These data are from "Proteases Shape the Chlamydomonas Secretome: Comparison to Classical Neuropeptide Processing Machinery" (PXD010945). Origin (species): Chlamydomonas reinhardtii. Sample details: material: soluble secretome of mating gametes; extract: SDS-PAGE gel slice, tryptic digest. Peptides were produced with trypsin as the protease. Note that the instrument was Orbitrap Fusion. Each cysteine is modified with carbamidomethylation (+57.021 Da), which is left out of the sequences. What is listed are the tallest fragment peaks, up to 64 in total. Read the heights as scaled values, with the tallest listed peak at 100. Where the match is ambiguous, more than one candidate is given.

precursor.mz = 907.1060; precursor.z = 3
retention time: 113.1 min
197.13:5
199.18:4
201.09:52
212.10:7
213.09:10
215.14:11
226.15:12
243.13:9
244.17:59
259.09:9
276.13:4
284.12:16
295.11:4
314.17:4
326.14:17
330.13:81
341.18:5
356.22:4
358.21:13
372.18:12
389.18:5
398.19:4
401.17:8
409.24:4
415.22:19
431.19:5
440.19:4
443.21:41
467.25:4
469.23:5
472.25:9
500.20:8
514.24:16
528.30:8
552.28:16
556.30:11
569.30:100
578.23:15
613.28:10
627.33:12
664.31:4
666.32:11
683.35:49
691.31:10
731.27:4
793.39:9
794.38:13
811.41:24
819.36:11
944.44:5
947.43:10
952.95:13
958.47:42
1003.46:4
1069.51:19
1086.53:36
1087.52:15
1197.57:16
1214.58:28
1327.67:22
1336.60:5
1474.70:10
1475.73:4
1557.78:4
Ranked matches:
  AEEILASTPDAFM[+15.9949]LQQFQNPNNPK (secure, 99%)
Elemental formula: C119H183N31O40S
Monoisotopic mass: 2718.2959 Da
Mass error: +0.1 ppm
Bonds covered: 18 of 23
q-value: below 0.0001
Precursor neutral mass: 2718.296 Da
Order taken from the database: A1-E2, P9-F12, P23-K24
Assigned peaks: 201.09 b2; 212.10 int(NP); 213.09 int(PD); 215.14 int(EI-CO); 226.15 y2-H2O; 243.13 int(EI); 244.17 y2; 259.09 int(EE); 276.13 int(QF); 284.12 int(PDA); 295.11 int(FM[+15.9949]); 326.14 int(NPN); 330.13 b3; 341.18 y3-NH3; 356.22 int(EIL); 358.21 y3; 372.18 int(EEI); 389.18 int(M[+15.9949]LQ); 401.17 int(STPD); 415.22 a4; 431.19 int(PDAF); 440.19 int(NPNN); 443.21 b4; 472.25 y4; 528.30 a5; 552.28 y5-NH3; 556.30 b5; 569.30 y5; 578.23 int(PDAFM[+15.9949]); 627.33 b6; 666.32 y6-NH3; 683.35 y6; 691.31 int(PDAFM[+15.9949]L); 794.38 y7-NH3; 811.41 y7; 944.44 y16-NH3^2+; 952.95 y16^2+; 958.47 y8; 1003.46 y17^2+; 1069.51 y9-NH3; 1086.53 y9; 1197.57 y10-NH3; 1214.58 y10; 1327.67 y11; 1474.70 y12; 1557.78 y13-CH4SO